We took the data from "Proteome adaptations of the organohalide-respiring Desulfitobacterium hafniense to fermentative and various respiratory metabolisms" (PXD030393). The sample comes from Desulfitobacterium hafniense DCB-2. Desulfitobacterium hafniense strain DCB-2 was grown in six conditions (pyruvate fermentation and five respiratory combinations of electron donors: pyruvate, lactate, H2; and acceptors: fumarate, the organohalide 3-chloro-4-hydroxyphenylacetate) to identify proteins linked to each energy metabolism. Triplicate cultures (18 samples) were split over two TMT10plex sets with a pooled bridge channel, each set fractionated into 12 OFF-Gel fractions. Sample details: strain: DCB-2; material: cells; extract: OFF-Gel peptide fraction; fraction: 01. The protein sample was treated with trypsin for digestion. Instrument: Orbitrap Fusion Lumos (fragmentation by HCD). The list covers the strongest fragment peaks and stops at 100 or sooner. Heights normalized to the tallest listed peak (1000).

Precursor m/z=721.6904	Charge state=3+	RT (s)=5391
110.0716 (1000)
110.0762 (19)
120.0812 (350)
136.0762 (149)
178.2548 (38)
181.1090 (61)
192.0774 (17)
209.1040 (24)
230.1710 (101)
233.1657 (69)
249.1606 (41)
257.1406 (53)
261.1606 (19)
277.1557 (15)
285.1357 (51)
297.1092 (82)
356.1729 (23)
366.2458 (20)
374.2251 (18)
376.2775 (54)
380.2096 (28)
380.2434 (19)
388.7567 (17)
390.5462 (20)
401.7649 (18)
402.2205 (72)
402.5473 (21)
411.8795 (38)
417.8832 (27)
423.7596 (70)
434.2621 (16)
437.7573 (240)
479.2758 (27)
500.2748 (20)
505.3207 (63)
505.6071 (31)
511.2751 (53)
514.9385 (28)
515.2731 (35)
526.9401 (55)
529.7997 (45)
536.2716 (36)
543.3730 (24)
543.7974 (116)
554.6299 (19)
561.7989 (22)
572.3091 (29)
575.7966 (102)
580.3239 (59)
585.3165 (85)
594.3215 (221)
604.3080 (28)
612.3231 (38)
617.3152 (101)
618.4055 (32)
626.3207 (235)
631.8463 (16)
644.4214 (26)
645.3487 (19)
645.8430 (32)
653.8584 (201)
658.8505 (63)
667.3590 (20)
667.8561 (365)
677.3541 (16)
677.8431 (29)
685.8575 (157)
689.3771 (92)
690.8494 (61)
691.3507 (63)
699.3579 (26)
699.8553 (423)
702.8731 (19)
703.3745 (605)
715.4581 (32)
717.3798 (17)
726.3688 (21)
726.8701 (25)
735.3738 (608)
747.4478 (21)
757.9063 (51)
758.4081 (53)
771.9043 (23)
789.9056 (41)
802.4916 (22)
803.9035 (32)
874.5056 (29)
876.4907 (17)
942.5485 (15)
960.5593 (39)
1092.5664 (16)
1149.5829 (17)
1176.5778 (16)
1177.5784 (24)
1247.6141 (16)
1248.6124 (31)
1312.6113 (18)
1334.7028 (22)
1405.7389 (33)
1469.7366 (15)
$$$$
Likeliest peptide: (+229.16)-GDK(+229.16)DM(+15.99)ETFAHFIYD
Conf.: very high
Close rivals: none found
Modifications: a TMT 6/10/11-plex tag on the N-terminus, a TMT 6/10/11-plex tag on K3 and oxidation on M5 | Theoretical neutral mass: 2162.0396 Da | Precursor error: +4.5 ppm | Explained intensity: 54% | Protein: Tryptophan synthase beta chain (trpB, B8FVH6) | Location: 386-399 | Taxon: Desulfitobacterium hafniense | Neutral mass: 2162.049 Da | Residues whose order the peaks leave open: G1-D2, F11-I12, Y13-D14
Marked peaks: imm H (110.0716); imm F (120.0812); imm Y (136.0762); int(AH-CO) (181.1090); int(AH) (209.1040); tag ion (230.1710); int(FI-CO) (233.1657); int(IY-CO) (249.1606); int(HF-CO) (257.1406); int(FI) (261.1606); int(IY) (277.1557); int(HF) (285.1357); y2 (297.1092); int(FAH) (356.1729); a2 (374.2251); b3 2+ (380.2434); b2 (402.2205); b4 2+ (437.7573); b5 2+ (511.2751); b6 2+ (575.7966); b7-H2O 2+ (617.3152); b7 2+ (626.3207); b8-H2O 2+ (690.8494); b8-H2O 2+ isotope (691.3507); b8 2+ (699.8553); b9-H2O 2+ (726.3688); b9-H2O 2+ isotope (726.8701); b9 2+ (735.3738); b10 2+ (803.9035); b4 (874.5056); b8-CH4SO (1334.7028); b9-CH4SO (1405.7389); b9 (1469.7366)